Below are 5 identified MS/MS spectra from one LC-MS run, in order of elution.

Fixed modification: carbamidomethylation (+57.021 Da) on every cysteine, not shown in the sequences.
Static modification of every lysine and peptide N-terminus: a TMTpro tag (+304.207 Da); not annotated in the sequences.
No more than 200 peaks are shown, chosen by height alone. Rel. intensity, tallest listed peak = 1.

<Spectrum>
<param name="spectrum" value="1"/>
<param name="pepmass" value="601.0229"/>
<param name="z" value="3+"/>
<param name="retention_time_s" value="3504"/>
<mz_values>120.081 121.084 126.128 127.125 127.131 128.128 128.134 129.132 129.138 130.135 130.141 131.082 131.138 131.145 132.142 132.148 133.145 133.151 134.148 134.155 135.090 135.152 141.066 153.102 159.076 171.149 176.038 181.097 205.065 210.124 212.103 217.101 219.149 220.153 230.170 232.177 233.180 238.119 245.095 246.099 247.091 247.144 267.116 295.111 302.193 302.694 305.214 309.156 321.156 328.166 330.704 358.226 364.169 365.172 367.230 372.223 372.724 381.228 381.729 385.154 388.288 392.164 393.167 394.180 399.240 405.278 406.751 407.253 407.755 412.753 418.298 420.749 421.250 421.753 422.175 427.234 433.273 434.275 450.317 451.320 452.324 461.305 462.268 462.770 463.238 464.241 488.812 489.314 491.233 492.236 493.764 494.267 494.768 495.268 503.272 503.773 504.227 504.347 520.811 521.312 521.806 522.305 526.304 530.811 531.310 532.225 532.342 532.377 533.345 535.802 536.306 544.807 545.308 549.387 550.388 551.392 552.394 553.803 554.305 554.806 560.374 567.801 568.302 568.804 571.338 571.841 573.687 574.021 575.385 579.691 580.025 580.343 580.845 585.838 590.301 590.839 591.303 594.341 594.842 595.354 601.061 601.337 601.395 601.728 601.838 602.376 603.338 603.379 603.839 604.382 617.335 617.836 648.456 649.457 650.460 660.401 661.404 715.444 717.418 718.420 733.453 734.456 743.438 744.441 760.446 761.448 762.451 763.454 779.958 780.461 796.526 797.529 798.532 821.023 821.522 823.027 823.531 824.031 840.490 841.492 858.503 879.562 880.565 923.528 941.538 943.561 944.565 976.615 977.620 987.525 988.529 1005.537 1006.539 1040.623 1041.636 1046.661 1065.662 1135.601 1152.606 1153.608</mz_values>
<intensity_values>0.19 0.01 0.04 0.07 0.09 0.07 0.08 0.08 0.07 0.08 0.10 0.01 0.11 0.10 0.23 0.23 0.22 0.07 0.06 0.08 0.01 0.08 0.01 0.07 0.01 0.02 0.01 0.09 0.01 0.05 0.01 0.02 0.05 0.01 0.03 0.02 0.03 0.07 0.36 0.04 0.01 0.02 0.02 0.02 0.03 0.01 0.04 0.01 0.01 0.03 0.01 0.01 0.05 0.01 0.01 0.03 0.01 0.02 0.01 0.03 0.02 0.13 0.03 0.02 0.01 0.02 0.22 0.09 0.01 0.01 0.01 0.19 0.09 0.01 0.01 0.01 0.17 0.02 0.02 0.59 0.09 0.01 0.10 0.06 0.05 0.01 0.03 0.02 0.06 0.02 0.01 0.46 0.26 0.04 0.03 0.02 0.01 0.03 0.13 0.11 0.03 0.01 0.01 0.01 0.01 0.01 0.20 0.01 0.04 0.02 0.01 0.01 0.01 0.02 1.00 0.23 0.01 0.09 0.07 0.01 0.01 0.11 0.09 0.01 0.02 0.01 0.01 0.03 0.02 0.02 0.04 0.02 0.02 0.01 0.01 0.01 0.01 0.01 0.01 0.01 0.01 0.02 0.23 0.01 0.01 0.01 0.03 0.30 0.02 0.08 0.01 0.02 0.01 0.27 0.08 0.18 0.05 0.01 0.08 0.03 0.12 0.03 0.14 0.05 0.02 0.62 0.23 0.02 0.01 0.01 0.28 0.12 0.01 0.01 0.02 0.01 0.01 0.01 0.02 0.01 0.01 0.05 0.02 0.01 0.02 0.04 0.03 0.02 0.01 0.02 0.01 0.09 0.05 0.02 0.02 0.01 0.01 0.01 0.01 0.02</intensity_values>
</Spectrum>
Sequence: QVAGTPM[Oxidation]FVVK
How sure: confident
Ions assigned:
120.081  immonium F
121.084  immonium F iso1
126.128  reporter ion
127.125  reporter ion
127.131  reporter ion
128.128  reporter ion
128.134  reporter ion
129.132  reporter ion
129.138  reporter ion
130.135  reporter ion
130.141  reporter ion
131.082  internal GT-CO
131.138  reporter ion
131.145  reporter ion
132.142  reporter ion
132.148  reporter ion
133.145  reporter ion
133.151  reporter ion
134.148  reporter ion
134.155  reporter ion
135.152  reporter ion
141.066  internal GT-H2O
159.076  internal GT
217.101  internal PM[Oxidation]-CO
219.149  internal FV-CO
220.153  internal FV-CO iso1
245.095  internal PM[Oxidation]
246.099  internal PM[Oxidation] iso1
247.144  internal FV
267.116  internal M[Oxidation]F-CO
295.111  internal M[Oxidation]F
305.214  intact tag
392.164  internal PM[Oxidation]F
393.167  internal PM[Oxidation]F iso1
394.180  internal M[Oxidation]FV
405.278  a1
433.273  b1
434.275  b1 iso1
451.320  y1
452.324  y1 iso1
488.812  y6-CH4SO++
489.314  y6-CH4SO++ iso1
491.233  internal PM[Oxidation]FV
492.236  internal PM[Oxidation]FV iso1
504.347  a2
520.811  y6++
521.312  y6++ iso1
532.342  b2
532.377  y2-H2O
533.345  b2 iso1
550.388  y2
551.392  y2 iso1
552.394  y2 iso2
571.338  y7++
571.841  y7++ iso1
575.385  a3
579.691  prec-CH4SO+++
580.025  prec-CH4SO+++ iso1
590.301  internal PM[Oxidation]FVV
590.839  y8-H2O++
591.303  internal PM[Oxidation]FVV iso1
603.379  b3
604.382  b3 iso1
649.457  y3
650.460  y3 iso1
660.401  b4
661.404  b4 iso1
733.453  a5
734.456  a5 iso1
743.438  b5-H2O
744.441  b5-H2O iso1
761.448  b5
762.451  b5 iso1
763.454  b5 iso2
796.526  y4
797.529  y4 iso1
798.532  y4 iso2
840.490  b6-H2O
841.492  b6-H2O iso1
858.503  b6
879.562  y5-CH4SO
880.565  y5-CH4SO iso1
941.538  b7-CH4SO
943.561  y5
944.565  y5 iso1
976.615  y6-CH4SO
977.620  y6-CH4SO iso1
987.525  b7-H2O
988.529  b7-H2O iso1
1005.537  b7
1006.539  b7 iso1
1040.623  y6
1041.636  y6 iso1
1152.606  b8
1153.608  b8 iso1

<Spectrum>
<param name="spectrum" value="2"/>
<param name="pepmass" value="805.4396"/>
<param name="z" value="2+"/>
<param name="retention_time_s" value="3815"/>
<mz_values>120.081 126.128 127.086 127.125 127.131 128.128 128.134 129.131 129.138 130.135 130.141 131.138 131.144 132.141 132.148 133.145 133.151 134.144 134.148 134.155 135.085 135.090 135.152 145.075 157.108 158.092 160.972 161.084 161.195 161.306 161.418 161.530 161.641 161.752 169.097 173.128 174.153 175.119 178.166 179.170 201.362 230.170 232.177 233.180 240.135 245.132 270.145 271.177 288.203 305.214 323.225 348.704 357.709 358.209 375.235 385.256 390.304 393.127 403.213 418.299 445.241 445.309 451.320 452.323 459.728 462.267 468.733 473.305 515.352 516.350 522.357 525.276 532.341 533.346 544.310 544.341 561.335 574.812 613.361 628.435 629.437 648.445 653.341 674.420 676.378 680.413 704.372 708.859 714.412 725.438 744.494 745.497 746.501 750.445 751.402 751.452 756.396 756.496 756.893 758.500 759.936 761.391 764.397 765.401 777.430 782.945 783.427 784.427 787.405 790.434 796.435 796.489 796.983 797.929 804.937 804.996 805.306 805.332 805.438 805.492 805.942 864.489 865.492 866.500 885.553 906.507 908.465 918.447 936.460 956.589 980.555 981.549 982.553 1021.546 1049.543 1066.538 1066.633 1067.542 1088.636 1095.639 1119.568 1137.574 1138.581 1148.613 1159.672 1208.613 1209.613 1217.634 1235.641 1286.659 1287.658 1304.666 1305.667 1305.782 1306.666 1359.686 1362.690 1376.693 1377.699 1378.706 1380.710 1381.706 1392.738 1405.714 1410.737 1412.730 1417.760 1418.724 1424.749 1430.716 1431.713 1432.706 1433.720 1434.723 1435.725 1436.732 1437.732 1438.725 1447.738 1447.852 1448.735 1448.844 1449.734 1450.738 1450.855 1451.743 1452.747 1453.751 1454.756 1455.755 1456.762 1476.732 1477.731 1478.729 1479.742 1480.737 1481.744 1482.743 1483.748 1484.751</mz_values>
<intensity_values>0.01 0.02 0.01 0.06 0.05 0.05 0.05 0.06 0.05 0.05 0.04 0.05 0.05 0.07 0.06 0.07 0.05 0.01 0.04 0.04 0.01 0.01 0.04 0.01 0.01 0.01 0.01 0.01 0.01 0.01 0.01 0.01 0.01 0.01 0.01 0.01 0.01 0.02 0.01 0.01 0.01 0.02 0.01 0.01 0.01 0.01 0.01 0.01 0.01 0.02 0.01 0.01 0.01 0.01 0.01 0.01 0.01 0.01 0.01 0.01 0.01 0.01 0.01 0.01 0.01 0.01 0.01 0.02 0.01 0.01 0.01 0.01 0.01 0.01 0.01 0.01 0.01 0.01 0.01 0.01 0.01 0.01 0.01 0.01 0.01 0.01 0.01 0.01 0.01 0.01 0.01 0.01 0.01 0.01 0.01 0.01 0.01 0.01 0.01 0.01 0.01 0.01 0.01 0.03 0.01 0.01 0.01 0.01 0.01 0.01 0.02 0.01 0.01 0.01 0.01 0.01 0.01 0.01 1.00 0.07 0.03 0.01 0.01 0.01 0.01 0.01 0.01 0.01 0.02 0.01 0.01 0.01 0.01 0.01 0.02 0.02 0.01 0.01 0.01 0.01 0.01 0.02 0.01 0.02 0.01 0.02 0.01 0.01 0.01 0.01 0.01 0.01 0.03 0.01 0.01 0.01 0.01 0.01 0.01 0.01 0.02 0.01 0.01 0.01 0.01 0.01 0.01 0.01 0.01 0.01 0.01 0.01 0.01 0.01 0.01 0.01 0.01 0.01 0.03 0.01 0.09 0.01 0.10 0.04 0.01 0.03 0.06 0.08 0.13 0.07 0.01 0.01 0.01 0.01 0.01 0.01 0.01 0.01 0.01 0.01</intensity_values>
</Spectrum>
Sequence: PAACTMLVSSLR
How sure: confident
Ions assigned:
126.128  reporter ion
127.125  reporter ion
127.131  reporter ion
128.128  reporter ion
128.134  reporter ion
129.131  reporter ion
129.138  reporter ion
130.135  reporter ion
130.141  reporter ion
131.138  reporter ion
131.144  reporter ion
132.141  reporter ion
132.148  reporter ion
133.145  reporter ion
133.151  reporter ion
134.144  reporter ion
134.148  reporter ion
134.155  reporter ion
135.152  reporter ion
157.108  y1-H2O
158.092  y1-NH3
175.119  y1
271.177  y2-NH3
288.203  y2
305.214  intact tag
375.235  y3
393.127  internal CTM
445.241  y4-NH3
445.309  a2
462.267  y4
473.305  b2
544.310  y5-NH3
544.341  b3
561.335  y5
674.420  y6
676.378  a4
704.372  b4
787.405  b5-H2O
796.435  prec-H2O++
805.438  prec++
805.942  prec++ iso1
906.507  y8
908.465  a6
918.447  b6-H2O
936.460  b6
1021.546  a7
1049.543  b7
1066.538  y9
1067.542  y9 iso1
1119.568  y10-H2O
1137.574  y10
1138.581  y10 iso1
1148.613  b8
1208.613  y11
1209.613  y11 iso1
1217.634  b9-H2O
1235.641  b9
1304.666  b10-H2O
1417.760  b11-H2O

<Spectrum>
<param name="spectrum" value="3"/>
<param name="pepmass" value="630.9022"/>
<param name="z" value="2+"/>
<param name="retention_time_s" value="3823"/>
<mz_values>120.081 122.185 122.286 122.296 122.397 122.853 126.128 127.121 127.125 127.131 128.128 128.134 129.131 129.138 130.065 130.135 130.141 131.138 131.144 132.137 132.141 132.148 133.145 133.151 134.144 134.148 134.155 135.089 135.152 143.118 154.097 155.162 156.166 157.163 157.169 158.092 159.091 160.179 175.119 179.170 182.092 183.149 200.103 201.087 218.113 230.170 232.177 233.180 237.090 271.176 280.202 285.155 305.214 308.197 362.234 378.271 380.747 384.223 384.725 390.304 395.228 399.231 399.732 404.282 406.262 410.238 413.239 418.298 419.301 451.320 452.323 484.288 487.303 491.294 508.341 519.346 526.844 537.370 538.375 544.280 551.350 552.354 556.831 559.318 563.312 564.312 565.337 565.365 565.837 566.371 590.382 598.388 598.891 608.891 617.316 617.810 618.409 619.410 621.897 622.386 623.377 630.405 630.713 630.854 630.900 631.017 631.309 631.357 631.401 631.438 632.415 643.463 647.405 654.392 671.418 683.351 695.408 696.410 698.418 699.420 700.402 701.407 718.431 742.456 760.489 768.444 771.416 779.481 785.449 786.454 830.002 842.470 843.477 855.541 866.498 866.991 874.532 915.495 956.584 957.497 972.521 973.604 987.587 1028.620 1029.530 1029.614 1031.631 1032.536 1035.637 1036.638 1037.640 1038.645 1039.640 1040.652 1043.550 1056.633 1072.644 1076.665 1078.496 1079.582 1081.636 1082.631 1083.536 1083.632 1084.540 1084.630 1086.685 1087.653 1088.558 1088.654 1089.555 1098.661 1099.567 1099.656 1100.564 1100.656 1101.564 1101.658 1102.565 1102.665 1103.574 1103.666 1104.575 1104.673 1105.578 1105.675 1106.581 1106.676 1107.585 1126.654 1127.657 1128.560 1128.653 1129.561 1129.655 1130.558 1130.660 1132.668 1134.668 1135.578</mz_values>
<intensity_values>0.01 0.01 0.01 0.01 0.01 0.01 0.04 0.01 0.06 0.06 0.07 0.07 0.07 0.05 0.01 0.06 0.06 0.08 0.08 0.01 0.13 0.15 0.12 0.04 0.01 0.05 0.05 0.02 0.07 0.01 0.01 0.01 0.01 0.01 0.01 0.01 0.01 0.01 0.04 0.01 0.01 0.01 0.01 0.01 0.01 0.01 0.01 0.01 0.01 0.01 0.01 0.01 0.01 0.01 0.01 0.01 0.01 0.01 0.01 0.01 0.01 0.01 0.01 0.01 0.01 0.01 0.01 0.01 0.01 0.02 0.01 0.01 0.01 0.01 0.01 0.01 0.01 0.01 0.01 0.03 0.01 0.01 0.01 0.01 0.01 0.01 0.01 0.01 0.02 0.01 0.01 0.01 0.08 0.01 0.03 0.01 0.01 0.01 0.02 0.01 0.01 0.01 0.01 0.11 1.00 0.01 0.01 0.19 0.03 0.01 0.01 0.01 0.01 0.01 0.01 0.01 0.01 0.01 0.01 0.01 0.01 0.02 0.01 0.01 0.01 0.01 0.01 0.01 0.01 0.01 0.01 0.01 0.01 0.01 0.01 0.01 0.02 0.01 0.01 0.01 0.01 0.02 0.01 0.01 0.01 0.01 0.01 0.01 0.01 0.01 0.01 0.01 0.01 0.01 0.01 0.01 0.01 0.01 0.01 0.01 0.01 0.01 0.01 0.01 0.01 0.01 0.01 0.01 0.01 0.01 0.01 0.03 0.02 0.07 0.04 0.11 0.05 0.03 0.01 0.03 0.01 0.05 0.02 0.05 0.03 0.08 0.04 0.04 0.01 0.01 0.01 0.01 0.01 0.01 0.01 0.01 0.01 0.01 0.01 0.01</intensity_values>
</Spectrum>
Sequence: TIAGLNVLR
How sure: probable
Ions assigned:
126.128  reporter ion
127.121  reporter ion
127.125  reporter ion
127.131  reporter ion
128.128  reporter ion
128.134  reporter ion
129.131  reporter ion
129.138  reporter ion
130.135  reporter ion
130.141  reporter ion
131.138  reporter ion
131.144  reporter ion
132.137  reporter ion
132.141  reporter ion
132.148  reporter ion
133.145  reporter ion
133.151  reporter ion
134.144  reporter ion
134.148  reporter ion
134.155  reporter ion
135.152  reporter ion
158.092  y1-NH3
175.119  y1
271.176  y2-NH3
305.214  intact tag
378.271  a1
406.262  b1
484.288  y4-NH3
519.346  b2
590.382  b3
619.410  a4
621.897  prec-H2O++
622.386  prec-NH3++
630.900  prec++
647.405  b4
654.392  y6-NH3
671.418  y6
742.456  y7
760.489  b5
855.541  y8
874.532  b6
973.604  b7
1086.685  b8

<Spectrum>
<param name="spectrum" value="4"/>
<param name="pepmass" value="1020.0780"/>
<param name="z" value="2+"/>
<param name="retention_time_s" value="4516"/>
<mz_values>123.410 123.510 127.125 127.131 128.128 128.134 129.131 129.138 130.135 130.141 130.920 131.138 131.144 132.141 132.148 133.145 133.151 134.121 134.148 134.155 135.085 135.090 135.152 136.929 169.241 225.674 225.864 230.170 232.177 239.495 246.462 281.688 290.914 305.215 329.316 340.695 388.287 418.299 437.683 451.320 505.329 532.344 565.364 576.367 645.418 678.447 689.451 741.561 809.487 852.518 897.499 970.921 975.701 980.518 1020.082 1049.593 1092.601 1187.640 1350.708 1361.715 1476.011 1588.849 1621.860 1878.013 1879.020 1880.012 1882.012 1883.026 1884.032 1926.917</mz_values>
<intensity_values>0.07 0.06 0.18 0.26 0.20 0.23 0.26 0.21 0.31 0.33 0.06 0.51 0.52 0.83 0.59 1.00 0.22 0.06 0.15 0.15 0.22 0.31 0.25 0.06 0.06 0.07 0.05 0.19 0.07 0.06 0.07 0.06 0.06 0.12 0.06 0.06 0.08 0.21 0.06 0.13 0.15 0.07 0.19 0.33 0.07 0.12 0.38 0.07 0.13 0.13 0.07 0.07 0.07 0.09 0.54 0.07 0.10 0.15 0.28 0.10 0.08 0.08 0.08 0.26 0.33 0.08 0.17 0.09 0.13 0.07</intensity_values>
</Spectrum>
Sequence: LSAIYGGTYMLNK
How sure: confident
Ions assigned:
127.125  reporter ion
127.131  reporter ion
128.128  reporter ion
128.134  reporter ion
129.131  reporter ion
129.138  reporter ion
130.135  reporter ion
130.141  reporter ion
131.138  reporter ion
131.144  reporter ion
132.141  reporter ion
132.148  reporter ion
133.145  reporter ion
133.151  reporter ion
134.148  reporter ion
134.155  reporter ion
135.152  reporter ion
305.215  intact tag
418.299  b1
451.320  y1
505.329  b2
565.364  y2
576.367  b3
678.447  y3
689.451  b4
809.487  y4
852.518  b5
1020.082  prec++
1049.593  b8-H2O
1187.640  y8
1350.708  y9
1361.715  b10
1588.849  b12
1621.860  y12

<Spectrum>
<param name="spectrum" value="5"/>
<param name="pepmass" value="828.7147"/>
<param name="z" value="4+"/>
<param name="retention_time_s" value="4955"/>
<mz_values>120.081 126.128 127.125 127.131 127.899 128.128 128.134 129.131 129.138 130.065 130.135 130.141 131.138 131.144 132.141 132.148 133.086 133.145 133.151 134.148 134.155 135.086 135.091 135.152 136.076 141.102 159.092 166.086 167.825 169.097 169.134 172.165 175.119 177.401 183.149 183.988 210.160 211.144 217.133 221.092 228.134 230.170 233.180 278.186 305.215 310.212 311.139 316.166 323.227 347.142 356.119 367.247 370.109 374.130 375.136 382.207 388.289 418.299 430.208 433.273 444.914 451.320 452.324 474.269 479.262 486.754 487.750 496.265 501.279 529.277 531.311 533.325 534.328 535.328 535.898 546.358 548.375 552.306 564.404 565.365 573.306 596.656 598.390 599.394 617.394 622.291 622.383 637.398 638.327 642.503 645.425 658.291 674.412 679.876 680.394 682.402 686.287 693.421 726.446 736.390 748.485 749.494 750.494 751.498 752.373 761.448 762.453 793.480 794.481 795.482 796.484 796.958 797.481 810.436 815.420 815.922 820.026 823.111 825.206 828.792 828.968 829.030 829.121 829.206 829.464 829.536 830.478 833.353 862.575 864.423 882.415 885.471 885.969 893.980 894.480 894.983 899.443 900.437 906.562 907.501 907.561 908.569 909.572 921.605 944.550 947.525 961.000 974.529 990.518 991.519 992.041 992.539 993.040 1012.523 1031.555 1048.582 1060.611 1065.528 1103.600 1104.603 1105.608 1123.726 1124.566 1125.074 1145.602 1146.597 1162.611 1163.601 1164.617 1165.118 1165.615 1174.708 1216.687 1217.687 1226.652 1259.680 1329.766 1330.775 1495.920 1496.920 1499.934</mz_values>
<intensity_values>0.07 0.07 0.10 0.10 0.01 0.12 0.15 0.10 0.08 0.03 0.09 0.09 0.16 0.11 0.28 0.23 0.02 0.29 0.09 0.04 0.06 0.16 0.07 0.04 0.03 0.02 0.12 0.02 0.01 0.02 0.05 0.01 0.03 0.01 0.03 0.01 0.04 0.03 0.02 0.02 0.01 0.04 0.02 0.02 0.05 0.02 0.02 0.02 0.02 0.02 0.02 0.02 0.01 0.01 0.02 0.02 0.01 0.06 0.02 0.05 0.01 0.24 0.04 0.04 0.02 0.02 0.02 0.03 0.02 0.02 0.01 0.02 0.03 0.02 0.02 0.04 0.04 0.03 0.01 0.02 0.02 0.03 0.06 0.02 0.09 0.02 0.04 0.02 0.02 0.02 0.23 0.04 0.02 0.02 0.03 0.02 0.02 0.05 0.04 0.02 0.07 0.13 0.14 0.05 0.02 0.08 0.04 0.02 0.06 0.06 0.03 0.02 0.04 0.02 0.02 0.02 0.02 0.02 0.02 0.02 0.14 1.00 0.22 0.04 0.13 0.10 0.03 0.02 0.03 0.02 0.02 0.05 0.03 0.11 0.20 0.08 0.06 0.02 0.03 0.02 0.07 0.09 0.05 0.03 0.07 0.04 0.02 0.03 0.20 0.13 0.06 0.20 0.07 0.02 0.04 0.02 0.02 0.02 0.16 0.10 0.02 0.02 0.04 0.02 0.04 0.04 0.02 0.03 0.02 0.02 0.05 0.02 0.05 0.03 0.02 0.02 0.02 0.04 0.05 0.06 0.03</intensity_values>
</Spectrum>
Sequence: QLAGNSDLILPVPAFNVINGGSHAGNK
How sure: confident
Ions assigned:
120.081  immonium F
126.128  reporter ion
127.125  reporter ion
127.131  reporter ion
128.128  reporter ion
128.134  reporter ion
129.131  reporter ion
129.138  reporter ion
130.135  reporter ion
130.141  reporter ion
131.138  reporter ion
131.144  reporter ion
132.141  reporter ion
132.148  reporter ion
133.145  reporter ion
133.151  reporter ion
134.148  reporter ion
134.155  reporter ion
135.152  reporter ion
305.215  intact tag
310.212  internal LPV
316.166  internal PAF
374.130  internal GNSD
430.208  internal PAFN
433.273  b1
451.320  y1
452.324  y1 iso1
474.269  internal FNVI
479.262  y7-NH3++
529.277  internal PAFNV
546.358  b2
565.365  y2
573.306  y9++
617.394  b3
622.383  y3
674.412  b4
693.421  y4
830.478  y5
885.471  y15-NH3++
885.969  y15-NH3++ iso1
893.980  y15++
894.480  y15++ iso1
894.983  y15++ iso2
974.529  y7
990.518  b7
991.519  b7 iso1
992.041  y17++
1031.555  y8
1048.582  y18++
1103.600  b8
1104.603  b8 iso1
1105.608  b8 iso2
1145.602  y9
1146.597  y9 iso1
1216.687  b9
1217.687  b9 iso1
1329.766  b10

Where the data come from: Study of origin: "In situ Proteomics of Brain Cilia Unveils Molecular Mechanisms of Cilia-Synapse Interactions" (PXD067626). The sample analysed here came from Mus musculus. Recorded for this sample: extract: streptavidin-enriched biotinylated proteins; fraction: fraction 11. Digest: trypsin. Dissociation method: HCD.